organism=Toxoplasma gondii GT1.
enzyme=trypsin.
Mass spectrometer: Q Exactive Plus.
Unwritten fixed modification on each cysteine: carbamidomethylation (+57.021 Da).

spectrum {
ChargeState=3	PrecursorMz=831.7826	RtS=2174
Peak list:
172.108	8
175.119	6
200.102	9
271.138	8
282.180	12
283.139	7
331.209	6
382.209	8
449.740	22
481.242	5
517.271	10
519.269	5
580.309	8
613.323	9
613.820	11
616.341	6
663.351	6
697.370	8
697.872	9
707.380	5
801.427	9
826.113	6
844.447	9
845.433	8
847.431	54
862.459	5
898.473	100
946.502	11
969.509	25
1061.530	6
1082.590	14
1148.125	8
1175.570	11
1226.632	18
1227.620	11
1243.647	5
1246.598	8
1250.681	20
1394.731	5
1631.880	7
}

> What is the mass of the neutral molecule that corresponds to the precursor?
Result 2492.326 Da; calc: (m/z − 1.00728) × 3.

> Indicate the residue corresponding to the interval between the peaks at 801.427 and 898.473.
Gap of 97.046 observed, consistent with residue mass 97.053 for proline (P).

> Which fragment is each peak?
- 175.119: y1 +R
- 331.209: y3 +GV
- 517.271: y5 +GE
- 616.341: y6 +V
- 801.427: y8 +GQ
- 898.473: y9 +P
- 449.740: y9(2+)
- 969.509: y10 +A
- 1082.590: y11 +L
- 1250.681: y13 +PA
- 1631.880: y17
- 200.102: b2 +QA
- 271.138: b3 +A
- 862.459: b8
- 1243.647: b12
- 481.242: b5-17
- 580.309: b6-17
- 707.380: b7-18
- 844.447: b8-18
- 845.433: b8-17
- 1226.632: b12-17
- 613.323: b12-18(2+)
- 613.820: b12-17(2+)
- 697.370: b14-18(2+)
- 172.108: a2
- 826.113: p-17(3+)
- 282.180: internal PAL
- 283.139: internal GQP
- 382.209: internal PVGQ
- 697.872: b14-18(2+) M+1

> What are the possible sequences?
QAALNVQHPVGQPALAPGQVGEGVR
Assignment confidence: high

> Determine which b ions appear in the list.
b2, b3, b8 and b12.

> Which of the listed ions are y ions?
y1, y3, y5, y6, y8, y9, y10, y11, y13 and y17.

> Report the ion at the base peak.
m/z 898.473: y9, the last 9 residues (PGQVGEGVR), charge 1+.

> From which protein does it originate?
RNA recognition motif-containing protein (TGGT1_294710, A0A125YVJ2), residues 128 to 152.